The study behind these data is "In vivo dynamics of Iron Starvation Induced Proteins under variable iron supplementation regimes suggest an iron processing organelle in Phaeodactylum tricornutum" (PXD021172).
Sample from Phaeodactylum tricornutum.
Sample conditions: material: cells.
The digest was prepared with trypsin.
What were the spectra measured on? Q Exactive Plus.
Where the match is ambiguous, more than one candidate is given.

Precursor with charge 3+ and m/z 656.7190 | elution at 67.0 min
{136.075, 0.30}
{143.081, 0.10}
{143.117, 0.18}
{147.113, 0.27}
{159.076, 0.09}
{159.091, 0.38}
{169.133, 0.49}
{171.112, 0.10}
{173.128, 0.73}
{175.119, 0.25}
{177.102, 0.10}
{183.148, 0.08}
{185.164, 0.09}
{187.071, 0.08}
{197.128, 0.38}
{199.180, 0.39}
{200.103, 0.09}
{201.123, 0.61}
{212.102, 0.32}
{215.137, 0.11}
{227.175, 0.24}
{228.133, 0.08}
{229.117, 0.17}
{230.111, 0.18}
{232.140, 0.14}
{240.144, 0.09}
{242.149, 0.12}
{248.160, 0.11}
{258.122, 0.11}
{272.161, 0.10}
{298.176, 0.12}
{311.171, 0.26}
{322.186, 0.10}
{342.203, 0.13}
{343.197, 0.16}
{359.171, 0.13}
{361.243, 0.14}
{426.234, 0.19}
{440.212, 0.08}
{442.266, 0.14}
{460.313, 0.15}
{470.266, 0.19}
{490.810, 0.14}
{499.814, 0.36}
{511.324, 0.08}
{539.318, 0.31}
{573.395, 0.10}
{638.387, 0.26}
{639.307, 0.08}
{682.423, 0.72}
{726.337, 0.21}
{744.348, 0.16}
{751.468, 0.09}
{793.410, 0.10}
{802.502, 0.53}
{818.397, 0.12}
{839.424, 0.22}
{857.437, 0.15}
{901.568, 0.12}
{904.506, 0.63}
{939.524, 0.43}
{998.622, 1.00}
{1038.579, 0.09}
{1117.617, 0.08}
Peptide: SLATQGEGIIPVTQIVLTK [very high]
Modified residues: none
Calculated mass: 1967.1303 Da
Precursor mass error: +2.5 ppm
Explained intensity: 44%
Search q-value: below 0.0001
Protein match: Importin N-terminal domain-containing protein (PHATRDRAFT_21667, B7G3I0)
Residues: 582-600
Neutral mass: 1967.135 Da
Residues the ladder does not order: S1-L2, T4-G8, T13-Q14
Explained peaks: 147.113 [y1]; 248.160 [y2]; 361.243 [y3]; 460.313 [y4]; 573.395 [y5]; 802.502 [y7]; 901.568 [y8]; 998.622 [y9]; 499.814 [y9²⁺]; 201.123 [b2]; 272.161 [b3]; 744.348 [b8]; 857.437 [b9]; 490.810 [y9-H2O²⁺]; 726.337 [b8-H2O]; 839.424 [b9-H2O]; 173.128 [a2]; 298.176 [internal-PVT]; 343.197 [internal-TQI]; 426.234 [internal-PVTQ]; 442.266 [internal-VTQI]; 539.318 [internal-PVTQI]; 638.387 [internal-PVTQIV]